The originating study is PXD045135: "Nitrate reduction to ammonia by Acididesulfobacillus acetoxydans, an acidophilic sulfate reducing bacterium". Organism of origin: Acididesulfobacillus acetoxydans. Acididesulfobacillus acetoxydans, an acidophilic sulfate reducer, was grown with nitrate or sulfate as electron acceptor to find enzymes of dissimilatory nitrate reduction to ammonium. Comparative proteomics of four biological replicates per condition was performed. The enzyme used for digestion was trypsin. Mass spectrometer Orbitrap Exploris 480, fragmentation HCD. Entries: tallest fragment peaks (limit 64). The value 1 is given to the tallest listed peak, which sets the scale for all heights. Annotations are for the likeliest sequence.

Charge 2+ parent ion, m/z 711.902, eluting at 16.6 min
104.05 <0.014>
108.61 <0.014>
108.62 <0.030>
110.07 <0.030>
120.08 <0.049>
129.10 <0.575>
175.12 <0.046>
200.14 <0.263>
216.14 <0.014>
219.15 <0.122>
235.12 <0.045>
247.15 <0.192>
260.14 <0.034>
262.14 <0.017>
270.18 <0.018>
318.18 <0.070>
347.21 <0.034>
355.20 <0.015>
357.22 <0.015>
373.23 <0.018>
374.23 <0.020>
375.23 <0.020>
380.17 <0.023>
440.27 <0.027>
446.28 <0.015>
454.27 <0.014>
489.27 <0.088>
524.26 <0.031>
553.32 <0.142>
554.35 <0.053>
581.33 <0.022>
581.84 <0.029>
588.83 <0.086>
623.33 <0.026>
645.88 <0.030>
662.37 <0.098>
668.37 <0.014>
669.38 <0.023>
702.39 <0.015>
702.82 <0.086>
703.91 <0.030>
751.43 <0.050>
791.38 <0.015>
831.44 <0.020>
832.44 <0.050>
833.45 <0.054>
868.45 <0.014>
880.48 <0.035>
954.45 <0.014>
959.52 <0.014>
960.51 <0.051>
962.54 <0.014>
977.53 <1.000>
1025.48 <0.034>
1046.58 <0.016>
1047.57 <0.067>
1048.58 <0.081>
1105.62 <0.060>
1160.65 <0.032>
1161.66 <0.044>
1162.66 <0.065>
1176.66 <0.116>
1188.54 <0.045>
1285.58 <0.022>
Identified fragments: y7+ 977.53, int AK 200.14, b2+ 247.15, y8++ 553.32, a2+ 219.15, y9+ 1176.66, y10++ 662.37, y7++ 489.27, y9++ 588.83, b3+ 318.18, y8+ 1105.62, y5+ 751.43, F immonium 120.08, y1+ 175.12, y6+ 880.48, int FAK 347.21, y3+ 524.26, y4+ 623.33, b4+ 446.28, int EKV 357.22, int KPE 355.20, y7-H2O+ 959.52
Sequence: VFAKPEKVYWR (confidence 0.99)
Intensity explained: 58%; Observed mass: 1421.789 Da; Residues the ladder does not order: Y9-W10